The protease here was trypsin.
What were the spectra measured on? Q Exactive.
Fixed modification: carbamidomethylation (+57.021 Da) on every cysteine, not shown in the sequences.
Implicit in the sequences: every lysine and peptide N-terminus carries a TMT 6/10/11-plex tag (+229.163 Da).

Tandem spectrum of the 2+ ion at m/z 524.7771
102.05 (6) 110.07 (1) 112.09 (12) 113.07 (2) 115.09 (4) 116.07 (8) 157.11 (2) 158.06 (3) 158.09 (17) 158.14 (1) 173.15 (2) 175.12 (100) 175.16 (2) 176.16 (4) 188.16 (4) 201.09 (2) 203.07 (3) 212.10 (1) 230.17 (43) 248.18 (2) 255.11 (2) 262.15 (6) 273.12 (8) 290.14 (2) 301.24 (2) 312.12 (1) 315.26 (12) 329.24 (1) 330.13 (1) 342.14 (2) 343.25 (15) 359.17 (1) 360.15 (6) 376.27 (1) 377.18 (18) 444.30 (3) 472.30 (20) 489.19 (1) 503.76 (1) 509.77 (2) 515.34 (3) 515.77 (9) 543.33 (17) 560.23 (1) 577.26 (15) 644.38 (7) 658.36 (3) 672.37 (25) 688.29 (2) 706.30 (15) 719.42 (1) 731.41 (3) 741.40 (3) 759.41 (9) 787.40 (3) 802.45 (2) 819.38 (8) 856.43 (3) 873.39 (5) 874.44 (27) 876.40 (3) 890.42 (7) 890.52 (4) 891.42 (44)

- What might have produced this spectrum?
  #1 IEAESDR	confident, 99%

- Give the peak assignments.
  175.12 (y1) | 290.14 (y2) | 377.18 (y3) | 577.26 (y5) | 706.30 (y6) | 343.25 (b1) | 472.30 (b2) | 543.33 (b3) | 672.37 (b4) | 759.41 (b5) | 874.44 (b6) | 157.11 (y1-18) | 158.09 (y1-17) | 273.12 (y2-17) | 359.17 (y3-18) | 360.15 (y3-17) | 489.19 (y4-17) | 560.23 (y5-17) | 688.29 (y6-18) | 741.40 (b5-18) | 856.43 (b6-18) | 315.26 (a1) | 444.30 (a2) | 515.34 (a3) | 644.38 (a4) | 731.41 (a5) | 515.77 (precursor-18(2+)) | 201.09 (int EA) | 203.07 (int SD) | 312.12 (int EAE-18) | 330.13 (int EAE) | 102.05 (E immonium) | 112.09 (R-17 immonium) | 230.17 (tag ion)

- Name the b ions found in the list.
  b1, b2, b3, b4, b5 and b6.

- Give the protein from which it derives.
  Major vault protein (NEMVEDRAFT_v1g190506, A7SJL4), residues 747 to 753 (other genes whose proteins hold it: 1).

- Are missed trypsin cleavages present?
  No, none.